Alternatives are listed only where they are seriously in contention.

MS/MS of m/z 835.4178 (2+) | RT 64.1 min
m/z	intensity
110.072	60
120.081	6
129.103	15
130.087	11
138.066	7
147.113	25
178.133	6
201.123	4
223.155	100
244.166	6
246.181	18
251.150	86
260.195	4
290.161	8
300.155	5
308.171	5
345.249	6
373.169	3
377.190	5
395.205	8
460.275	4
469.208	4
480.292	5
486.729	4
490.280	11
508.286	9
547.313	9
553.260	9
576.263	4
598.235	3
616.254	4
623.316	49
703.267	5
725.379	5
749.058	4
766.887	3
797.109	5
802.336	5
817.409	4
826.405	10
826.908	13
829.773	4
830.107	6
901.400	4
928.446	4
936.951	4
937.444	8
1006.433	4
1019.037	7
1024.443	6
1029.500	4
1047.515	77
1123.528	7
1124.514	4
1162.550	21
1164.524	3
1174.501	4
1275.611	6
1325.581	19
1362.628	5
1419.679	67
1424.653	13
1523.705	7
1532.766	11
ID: HIGSIDPNCSVSDVVK
Conf.: 99%
Close rivals: none
Modified residues: none; Calculated monoisotopic mass: 1668.8141 Da; Intensity explained: 85%; Bonds covered: 13 of 15; Protein: [Pyruvate dehydrogenase (acetyl-transferring)] kinase isozyme 2, mitochondrial (Pdk2, Q9JK42); Protein's organism: Mus musculus; Precursor neutral mass: 1668.821 Da; Stretches of unproven order: P7-C9
Peak labels: 110.07 H immonium | 129.10 y(1)-H2O | 130.09 y(1)-NH3 | 147.11 y(1) | 201.12 int(SI) | 223.16 a(2) | 246.18 y(2) | 251.15 b(2) | 290.16 b(3)-H2O | 308.17 b(3) | 345.25 y(3) | 373.17 int(GSID) | 377.19 b(4)-H2O | 395.21 b(4) | 460.28 y(4) | 469.21 b(9)(2+) | 480.29 a(5) | 490.28 b(5)-H2O | 508.29 b(5) | 547.31 y(5) | 553.26 b(11)-H2O(2+) | 623.32 b(6) | 766.89 y(15)(2+) | 826.41 prec-H2O(2+) | 826.91 prec-NH3(2+) | 1006.43 b(10)-H2O | 1024.44 b(10) | 1029.50 y(10)-H2O | 1047.52 y(10) | 1123.53 b(11) | 1162.55 y(11) | 1275.61 y(12) | 1325.58 b(13) | 1419.68 y(14) | 1424.65 b(14) | 1523.71 b(15) | 1532.77 y(15)

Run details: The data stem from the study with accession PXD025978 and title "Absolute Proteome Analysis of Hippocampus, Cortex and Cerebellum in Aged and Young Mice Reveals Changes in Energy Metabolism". In terms of species, the sample is from Mus musculus. Conditions of this sample: strain: C57BL/10J; extract: SDS lysate, MED FASP LysC and trypsin digest. The protease here was trypsin. The mass spectrometer used was Q Exactive HF, with HCD as the fragmentation method.